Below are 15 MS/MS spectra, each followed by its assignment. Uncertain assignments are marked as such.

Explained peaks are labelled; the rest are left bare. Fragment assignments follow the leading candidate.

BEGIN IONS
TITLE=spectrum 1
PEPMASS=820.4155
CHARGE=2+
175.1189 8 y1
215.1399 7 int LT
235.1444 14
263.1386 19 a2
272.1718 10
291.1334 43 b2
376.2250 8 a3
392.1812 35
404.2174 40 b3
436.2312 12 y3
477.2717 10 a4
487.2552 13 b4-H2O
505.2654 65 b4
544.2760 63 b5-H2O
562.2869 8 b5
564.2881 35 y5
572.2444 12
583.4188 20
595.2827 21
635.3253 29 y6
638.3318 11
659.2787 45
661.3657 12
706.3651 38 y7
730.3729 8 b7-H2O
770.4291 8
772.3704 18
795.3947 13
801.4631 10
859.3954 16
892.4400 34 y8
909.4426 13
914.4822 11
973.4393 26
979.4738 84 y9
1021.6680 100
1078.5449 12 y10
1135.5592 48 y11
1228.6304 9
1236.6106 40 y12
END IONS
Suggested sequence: [Formyl]-YVLTGVSWAAGAFNR
Assignment confidence: very likely
Monoisotopic mass: 1638.8154 Da | Matched intensity: 61% | Backbone bonds with an ion: 11 of 14

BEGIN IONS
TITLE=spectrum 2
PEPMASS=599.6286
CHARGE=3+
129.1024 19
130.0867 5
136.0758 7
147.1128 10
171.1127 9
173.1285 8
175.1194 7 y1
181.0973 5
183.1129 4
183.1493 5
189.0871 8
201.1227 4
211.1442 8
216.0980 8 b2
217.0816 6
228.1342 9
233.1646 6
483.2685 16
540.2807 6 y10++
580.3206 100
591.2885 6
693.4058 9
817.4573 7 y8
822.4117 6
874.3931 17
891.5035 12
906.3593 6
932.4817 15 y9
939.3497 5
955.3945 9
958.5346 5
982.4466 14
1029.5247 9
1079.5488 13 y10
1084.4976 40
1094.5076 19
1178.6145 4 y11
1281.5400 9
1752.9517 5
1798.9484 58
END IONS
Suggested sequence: TNTSNTVFN[Deamidated]GEAGSLKR
Assignment confidence: very likely
Monoisotopic mass: 1795.8701 Da | Matched intensity: 12% | Backbone bonds with an ion: 6 of 16
Probable co-eluting peptide: INSQSM[Oxidation]NDPTLPPNPR, 3+, precursor 599.62. Ions: b2 228.1342, y4 483.2685, y5 580.3206, y6 693.4058, y8 891.5035, b8 906.3593

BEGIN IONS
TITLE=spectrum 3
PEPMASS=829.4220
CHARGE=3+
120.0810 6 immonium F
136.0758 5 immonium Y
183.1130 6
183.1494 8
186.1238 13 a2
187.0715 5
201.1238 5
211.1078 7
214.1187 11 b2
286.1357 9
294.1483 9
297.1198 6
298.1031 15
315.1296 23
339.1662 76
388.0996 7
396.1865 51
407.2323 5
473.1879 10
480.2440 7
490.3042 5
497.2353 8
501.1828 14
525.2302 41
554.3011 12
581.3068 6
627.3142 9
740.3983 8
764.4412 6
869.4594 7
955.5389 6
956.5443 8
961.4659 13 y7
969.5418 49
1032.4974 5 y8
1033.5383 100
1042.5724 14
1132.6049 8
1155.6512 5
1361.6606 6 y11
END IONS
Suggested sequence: NVVTINPSWLTEVAPHFYQNR as its M+1 isotope
Assignment confidence: long shot
Other contenders: NVVTIN[Deamidated]PSWLTEVAPHFYQNR (long shot)

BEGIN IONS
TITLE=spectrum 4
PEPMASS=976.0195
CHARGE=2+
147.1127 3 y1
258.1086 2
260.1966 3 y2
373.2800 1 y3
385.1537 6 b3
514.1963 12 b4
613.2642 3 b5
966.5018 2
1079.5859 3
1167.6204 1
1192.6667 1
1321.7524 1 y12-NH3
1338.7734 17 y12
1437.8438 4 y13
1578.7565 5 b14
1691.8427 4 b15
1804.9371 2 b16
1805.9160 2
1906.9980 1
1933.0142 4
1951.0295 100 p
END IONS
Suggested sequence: C[Pyro-carbamidomethyl]LQEVPNLRPTASELLK
Assignment confidence: toss-up

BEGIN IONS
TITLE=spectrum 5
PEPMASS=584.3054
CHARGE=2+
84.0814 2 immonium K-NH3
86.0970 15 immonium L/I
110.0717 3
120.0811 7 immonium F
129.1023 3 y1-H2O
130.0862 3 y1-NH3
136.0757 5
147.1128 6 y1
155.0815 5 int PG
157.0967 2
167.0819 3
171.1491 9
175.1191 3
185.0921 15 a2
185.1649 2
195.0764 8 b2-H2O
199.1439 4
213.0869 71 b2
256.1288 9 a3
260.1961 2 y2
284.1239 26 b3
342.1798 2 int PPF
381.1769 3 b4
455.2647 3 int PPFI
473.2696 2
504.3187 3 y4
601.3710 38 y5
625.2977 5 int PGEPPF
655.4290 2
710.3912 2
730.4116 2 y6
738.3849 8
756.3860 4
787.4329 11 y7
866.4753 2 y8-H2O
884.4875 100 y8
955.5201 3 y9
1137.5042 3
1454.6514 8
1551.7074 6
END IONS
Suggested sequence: [Formyl]-SPAPGEPPFIK
Assignment confidence: likely
Other contenders: S[Formyl]PAPGEPPFIK (long shot)

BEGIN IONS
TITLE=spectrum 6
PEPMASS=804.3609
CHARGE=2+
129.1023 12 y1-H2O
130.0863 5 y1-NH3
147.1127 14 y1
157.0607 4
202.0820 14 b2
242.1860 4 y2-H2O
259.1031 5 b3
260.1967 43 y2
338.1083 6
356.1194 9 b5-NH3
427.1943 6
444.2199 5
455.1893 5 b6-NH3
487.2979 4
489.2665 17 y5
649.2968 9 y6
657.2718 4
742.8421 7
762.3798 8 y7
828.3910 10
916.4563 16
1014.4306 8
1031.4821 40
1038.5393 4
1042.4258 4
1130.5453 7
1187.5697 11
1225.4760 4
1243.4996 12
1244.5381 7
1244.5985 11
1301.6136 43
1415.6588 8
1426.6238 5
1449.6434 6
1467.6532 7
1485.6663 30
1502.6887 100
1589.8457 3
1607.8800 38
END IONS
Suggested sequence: SNGGGVDAM[Carbamidomethyl]LC[Carbamidomethyl]GGDIK
Assignment confidence: long shot
Other contenders: SNGGGVD[Carbamidomethyl]AMLC[Carbamidomethyl]GGDIK (long shot)

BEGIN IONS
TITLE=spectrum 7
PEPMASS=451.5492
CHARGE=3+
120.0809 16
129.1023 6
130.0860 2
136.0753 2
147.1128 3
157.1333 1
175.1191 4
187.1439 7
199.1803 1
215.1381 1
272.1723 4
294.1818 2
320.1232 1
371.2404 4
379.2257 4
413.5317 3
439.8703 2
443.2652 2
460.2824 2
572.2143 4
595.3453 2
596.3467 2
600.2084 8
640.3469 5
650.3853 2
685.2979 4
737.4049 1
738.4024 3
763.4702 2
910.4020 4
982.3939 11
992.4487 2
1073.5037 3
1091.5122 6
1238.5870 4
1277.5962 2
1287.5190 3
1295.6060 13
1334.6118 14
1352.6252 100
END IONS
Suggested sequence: no reliable match

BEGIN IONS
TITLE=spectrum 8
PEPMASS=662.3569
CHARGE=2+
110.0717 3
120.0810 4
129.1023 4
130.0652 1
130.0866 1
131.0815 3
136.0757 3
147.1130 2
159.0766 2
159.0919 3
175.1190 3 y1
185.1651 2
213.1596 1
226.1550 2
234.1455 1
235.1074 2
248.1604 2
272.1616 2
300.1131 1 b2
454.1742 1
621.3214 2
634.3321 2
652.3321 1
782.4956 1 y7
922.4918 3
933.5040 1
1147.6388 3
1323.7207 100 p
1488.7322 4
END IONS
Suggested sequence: C[Pyro-carbamidomethyl]RLEGPIQVLR
Assignment confidence: toss-up
Other contenders: SAISKFRNSGEK (long shot)

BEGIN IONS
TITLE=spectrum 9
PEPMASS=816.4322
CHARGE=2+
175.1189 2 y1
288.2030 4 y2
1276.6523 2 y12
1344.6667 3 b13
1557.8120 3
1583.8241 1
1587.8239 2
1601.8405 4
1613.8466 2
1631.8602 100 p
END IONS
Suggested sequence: LLEEAPSPALTAELR and a sodium ion in place of a proton (+21.982 Da), position not fixed by the fragments
Assignment confidence: toss-up

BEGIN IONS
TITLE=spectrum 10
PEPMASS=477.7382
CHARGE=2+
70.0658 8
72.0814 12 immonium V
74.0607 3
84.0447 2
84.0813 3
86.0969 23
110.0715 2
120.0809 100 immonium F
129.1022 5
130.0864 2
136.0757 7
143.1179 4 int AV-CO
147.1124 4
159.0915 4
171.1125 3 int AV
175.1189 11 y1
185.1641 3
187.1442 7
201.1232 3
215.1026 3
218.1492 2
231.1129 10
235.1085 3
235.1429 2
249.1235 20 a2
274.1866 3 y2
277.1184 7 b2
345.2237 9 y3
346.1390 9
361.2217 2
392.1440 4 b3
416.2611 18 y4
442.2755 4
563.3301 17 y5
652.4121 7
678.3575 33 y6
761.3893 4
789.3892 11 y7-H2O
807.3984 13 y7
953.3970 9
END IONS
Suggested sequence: FT[Formyl]DFAAVR
Assignment confidence: very likely
Monoisotopic mass: 953.4607 Da | Matched intensity: 67% | Backbone bonds with an ion: 7 of 7

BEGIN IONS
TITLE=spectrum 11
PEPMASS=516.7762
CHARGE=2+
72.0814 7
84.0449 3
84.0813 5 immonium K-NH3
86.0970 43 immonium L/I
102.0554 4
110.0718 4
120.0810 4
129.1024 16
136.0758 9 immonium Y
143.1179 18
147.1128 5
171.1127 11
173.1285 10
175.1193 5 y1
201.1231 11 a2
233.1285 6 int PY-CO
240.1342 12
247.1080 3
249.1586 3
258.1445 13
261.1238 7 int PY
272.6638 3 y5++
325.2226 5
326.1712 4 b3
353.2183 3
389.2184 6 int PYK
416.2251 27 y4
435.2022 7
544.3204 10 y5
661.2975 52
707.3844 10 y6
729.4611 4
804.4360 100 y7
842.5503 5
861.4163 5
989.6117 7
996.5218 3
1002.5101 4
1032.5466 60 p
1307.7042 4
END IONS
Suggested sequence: [Formyl]-SIPYKPGSR
Assignment confidence: toss-up
Other contenders: S[Formyl]IPYKPGSR (toss-up)

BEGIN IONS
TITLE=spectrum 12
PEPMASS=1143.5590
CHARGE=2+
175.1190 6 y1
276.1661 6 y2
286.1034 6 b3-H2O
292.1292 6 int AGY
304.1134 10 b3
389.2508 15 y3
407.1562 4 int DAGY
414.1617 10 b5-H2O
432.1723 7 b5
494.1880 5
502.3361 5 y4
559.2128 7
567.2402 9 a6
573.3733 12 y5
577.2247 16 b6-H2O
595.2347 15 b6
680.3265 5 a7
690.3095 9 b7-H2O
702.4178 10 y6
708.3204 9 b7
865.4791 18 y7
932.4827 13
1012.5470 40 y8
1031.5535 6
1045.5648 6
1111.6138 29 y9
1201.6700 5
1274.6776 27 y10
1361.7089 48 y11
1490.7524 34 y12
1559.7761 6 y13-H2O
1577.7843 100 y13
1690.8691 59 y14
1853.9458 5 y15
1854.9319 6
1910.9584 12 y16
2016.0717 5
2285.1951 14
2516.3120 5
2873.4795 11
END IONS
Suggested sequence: TSDAGYLSESYVFYEAILTR as its M+1 isotope
Assignment confidence: near certain
Monoisotopic mass: 2284.0899 Da | Matched intensity: 87% | Backbone bonds with an ion: 17 of 19

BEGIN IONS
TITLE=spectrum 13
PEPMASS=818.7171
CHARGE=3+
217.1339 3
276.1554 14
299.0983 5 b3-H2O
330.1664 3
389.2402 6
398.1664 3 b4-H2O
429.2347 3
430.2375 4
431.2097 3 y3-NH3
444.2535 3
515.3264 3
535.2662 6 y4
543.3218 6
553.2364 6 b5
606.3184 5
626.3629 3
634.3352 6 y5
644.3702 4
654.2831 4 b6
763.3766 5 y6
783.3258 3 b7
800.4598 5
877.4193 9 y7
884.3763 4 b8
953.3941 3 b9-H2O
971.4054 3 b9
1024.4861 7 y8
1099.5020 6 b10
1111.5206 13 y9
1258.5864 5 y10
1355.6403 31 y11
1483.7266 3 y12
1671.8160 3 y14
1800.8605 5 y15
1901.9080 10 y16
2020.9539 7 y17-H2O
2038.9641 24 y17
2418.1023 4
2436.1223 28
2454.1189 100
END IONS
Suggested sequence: [Formyl]-NSSVHTETSKPFSFNEVSC[Carbamidomethyl]IR
Assignment confidence: likely
Other contenders: NS[Formyl]SVHTETSKPFSFNEVSC[Carbamidomethyl]IR (long shot); NSS[Formyl]VHTETSKPFSFNEVSC[Carbamidomethyl]IR (long shot)

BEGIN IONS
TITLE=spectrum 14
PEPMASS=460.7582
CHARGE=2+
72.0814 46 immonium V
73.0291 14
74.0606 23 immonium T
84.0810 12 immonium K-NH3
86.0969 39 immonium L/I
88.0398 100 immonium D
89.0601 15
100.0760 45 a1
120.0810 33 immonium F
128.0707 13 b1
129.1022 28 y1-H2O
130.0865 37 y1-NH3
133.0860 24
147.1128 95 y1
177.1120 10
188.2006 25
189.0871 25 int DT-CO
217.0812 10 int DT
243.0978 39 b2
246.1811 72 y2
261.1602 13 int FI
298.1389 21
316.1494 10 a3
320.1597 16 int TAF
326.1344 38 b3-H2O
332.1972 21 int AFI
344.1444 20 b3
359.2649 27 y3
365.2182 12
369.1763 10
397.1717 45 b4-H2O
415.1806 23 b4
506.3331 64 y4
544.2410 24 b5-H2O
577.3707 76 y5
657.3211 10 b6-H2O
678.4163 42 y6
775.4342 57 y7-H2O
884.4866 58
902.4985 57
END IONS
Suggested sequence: [Formyl]-VDTAFIVK
Assignment confidence: very likely
Monoisotopic mass: 919.5015 Da | Matched intensity: 82% | Backbone bonds with an ion: 7 of 7

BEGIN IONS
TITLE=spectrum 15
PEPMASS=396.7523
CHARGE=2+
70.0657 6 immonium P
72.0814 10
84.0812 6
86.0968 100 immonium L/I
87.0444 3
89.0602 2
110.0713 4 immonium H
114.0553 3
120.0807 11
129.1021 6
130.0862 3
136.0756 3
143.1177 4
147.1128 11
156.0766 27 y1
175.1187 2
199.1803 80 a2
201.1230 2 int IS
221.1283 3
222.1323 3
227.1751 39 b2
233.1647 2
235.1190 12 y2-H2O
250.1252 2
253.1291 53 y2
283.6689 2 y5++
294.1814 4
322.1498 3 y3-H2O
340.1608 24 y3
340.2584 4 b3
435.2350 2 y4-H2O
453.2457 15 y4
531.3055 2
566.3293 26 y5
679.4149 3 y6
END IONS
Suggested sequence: LLLISPH
Assignment confidence: near certain
Monoisotopic mass: 791.4905 Da | Matched intensity: 84% | Backbone bonds with an ion: 6 of 6

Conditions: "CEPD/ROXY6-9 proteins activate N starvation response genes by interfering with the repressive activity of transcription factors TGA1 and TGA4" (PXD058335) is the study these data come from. The sample was sourced from Arabidopsis thaliana. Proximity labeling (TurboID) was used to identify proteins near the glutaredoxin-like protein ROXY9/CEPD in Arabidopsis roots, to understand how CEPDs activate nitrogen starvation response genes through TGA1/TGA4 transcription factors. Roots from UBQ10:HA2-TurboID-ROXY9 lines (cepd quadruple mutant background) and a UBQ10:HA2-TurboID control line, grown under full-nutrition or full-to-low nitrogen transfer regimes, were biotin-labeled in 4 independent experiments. Protease: trypsin. Data were collected on Q Exactive HF. The software merged each recognised isotope cluster into one peak at charge 1.